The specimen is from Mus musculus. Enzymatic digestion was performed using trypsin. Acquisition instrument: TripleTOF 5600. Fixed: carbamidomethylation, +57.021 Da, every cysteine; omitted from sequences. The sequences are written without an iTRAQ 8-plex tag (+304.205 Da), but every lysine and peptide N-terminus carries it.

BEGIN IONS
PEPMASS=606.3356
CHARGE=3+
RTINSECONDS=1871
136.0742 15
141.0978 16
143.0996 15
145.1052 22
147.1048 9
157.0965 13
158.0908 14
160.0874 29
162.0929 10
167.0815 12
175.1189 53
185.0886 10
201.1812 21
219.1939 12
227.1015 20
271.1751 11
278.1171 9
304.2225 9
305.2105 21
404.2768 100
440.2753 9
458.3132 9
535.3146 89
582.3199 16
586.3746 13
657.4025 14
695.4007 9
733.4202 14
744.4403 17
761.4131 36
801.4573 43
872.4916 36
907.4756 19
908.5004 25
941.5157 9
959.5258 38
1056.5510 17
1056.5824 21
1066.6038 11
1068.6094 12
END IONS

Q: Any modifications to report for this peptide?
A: No reportable modification.

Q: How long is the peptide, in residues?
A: Peptide length = 15 residues.

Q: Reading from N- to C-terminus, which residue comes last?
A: Arginine, R.

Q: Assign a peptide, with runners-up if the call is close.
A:
  VMPEPSAGSAQGLLR, probability 99%

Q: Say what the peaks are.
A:
158.0908,y1-NH3
175.1189,y1
227.1015,internal PE
271.1751,y2-NH3
305.2105,tag ion
404.2768,b1
458.3132,y4
535.3146,b2
586.3746,y5
657.4025,y6
733.4202,a4
744.4403,y7
761.4131,b4
801.4573,y8
872.4916,y9
941.5157,y10-H2O
959.5258,y10
1056.5824,y11

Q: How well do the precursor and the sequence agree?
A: The theoretical value, m/z 606.3346, yields a relative error of +1.6 ppm.

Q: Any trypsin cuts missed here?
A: Zero missed sites.

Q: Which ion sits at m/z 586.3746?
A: It is y5 at m/z 586.3746: the last 5 residues (QGLLR), charge 1+.